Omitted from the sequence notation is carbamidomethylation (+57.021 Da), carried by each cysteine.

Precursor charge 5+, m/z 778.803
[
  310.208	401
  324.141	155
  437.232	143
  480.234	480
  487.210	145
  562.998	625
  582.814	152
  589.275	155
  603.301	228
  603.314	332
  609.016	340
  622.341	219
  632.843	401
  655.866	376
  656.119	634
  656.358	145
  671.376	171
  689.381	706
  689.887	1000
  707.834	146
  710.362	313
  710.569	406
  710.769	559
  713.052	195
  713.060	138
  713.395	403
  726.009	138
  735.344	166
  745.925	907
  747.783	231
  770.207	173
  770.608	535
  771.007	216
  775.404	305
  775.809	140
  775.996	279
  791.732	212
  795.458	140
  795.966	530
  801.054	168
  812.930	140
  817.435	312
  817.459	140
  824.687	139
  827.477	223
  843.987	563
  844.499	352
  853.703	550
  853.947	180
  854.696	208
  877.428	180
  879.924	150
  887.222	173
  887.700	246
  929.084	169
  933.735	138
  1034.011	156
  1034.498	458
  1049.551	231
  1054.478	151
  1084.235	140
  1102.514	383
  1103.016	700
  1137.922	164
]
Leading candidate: no peptide assigned
Observed mass: 3888.979 Da

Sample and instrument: Derived from Candidatus Lokiarchaeum ossiferum. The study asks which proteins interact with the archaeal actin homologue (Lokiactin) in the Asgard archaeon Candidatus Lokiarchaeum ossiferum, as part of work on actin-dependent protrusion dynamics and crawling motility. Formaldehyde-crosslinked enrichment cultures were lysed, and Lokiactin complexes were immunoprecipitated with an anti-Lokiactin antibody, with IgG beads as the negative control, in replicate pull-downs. Experimental condition: material: formaldehyde-crosslinked cell lysate; treatment: anti-Lokiactin antibody pull-down; extract: immunoprecipitation, on-bead digest. Digestion enzyme: trypsin. The mass spectrometer used for acquisition was timsTOF HT.